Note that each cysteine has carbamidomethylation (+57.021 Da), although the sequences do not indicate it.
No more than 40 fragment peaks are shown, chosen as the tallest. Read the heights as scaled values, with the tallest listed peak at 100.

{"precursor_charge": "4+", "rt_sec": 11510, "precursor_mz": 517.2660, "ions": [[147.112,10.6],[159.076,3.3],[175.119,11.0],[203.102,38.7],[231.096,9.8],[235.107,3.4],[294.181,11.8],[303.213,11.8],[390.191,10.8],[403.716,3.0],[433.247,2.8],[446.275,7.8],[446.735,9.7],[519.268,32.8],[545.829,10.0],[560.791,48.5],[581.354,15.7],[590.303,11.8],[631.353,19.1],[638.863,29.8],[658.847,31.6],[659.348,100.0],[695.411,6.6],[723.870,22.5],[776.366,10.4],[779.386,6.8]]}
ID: RHEIDQLLDVADAASAWR
Probability: 90%
Runners-up: none
Modified residues: none
Molecular formula: C89H140N28O29
Error: +0.4 ppm
Matched intensity: 38%
Bond coverage: 7 of 17
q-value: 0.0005
From protein: 3-hydroxyisobutyryl-CoA hydrolase (PP_1412, Q88N06)
Organism: Pseudomonas putida
Neutral mass: 2065.035 Da
Order taken from the database: R1-Q6, L8-D9, V10-A11, D12-A13, S15-W17
What each peak is: y1 175.119, b3-H2O 2+ 203.102, b6 2+ 390.191, b7 2+ 446.735, y4 519.268, b9 2+ 560.791, y5 590.303, y7 776.366, b6 779.386

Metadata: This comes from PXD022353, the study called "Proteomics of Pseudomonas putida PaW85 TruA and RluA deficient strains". Origin (species): Pseudomonas putida KT2440. Recorded for this sample: strain: PaW85 (KT2440 isogenic); material: whole cells; genotype: wild type; medium: M9 glucose + casamino acids; time: mid-log phase. Proteins were digested with trypsin. Acquisition was done on LTQ Orbitrap XL.